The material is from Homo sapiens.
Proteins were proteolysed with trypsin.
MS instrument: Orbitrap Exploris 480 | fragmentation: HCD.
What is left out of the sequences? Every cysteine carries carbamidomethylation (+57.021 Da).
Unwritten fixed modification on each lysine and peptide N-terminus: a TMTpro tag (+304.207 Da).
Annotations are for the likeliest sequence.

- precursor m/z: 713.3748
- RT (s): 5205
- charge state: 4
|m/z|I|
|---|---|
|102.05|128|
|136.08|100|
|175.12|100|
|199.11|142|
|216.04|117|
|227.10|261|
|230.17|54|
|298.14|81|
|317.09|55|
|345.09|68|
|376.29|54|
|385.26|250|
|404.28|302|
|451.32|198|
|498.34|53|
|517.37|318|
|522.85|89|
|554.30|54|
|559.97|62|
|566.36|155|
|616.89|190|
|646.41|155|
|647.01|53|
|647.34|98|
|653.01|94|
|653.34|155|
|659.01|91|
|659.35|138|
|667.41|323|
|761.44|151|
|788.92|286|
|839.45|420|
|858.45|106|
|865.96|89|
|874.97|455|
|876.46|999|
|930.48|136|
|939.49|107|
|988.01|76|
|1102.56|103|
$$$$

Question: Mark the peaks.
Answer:
175.12 → y1
385.26 → y3
498.34 → y4
522.85 → y7^2
566.36 → y8^2
616.89 → y9^2
667.41 → y10^2
788.92 → y11^2
839.45 → y12^2
559.97 → y12^3
874.97 → y13^2
939.49 → y14^2
988.01 → y15^2
659.01 → y15^3
404.28 → b1
517.37 → b2
646.41 → b3
761.44 → b4
876.46 → b5
1102.56 → b7
865.96 → y13-H2O^2
930.48 → y14-H2O^2
858.45 → b5-H2O
376.29 → a1
199.11 → int PE-CO
227.10 → int PE
298.14 → int PEA
317.09 → int TY[+79.9663]-CO
345.09 → int TY[+79.9663]
102.05 → E immonium
136.08 → Y immonium
216.04 → Y(ph) immonium
659.35 → y15^3 iso1

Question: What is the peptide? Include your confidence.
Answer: VLEDDPEATY[+79.9663]TTSGGKIPIR
Match confidence: 0.99
Next best: none

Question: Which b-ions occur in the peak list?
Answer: b1, b2, b3, b4, b5 and b7.

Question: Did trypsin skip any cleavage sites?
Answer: Missed cleavage count: 1; located after K16.